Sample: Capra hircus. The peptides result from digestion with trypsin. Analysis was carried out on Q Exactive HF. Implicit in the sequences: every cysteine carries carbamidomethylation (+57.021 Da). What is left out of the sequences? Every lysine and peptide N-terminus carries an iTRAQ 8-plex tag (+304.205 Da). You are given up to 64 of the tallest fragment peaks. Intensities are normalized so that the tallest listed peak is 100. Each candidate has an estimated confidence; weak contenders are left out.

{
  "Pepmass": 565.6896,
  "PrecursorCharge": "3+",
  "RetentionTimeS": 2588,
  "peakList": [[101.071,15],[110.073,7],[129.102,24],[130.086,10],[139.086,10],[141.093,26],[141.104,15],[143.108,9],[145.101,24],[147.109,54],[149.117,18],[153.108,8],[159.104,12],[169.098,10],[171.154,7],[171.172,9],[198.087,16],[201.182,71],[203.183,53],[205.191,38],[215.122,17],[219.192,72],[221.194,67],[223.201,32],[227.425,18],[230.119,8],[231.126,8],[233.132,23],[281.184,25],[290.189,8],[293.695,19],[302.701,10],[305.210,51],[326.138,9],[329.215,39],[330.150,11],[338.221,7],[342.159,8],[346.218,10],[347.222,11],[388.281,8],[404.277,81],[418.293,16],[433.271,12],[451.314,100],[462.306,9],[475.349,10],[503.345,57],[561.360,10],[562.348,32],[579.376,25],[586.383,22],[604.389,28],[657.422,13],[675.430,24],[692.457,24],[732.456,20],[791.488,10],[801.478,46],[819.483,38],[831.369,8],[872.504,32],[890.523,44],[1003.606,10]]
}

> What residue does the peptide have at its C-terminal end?
Lysine (K).

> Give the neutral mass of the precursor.
In daltons, 1694.047, from (m/z − 1.00728) × 3.

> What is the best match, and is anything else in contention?
* VVTAGSAILQK, probability 0.99

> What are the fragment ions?
101.071 imm(Q), 290.189 y2++, 305.210 whole tag, 338.221 y3-NH3++, 404.277 b1, 451.314 y1, 475.349 a2, 503.345 b2, 561.360 y2-H2O, 562.348 y2-NH3, 579.376 y2, 586.383 b3-H2O, 604.389 b3, 657.422 b4-H2O, 675.430 b4, 692.457 y3, 732.456 b5, 791.488 a6, 801.478 b6-H2O, 819.483 b6, 872.504 b7-H2O, 890.523 b7, 1003.606 b8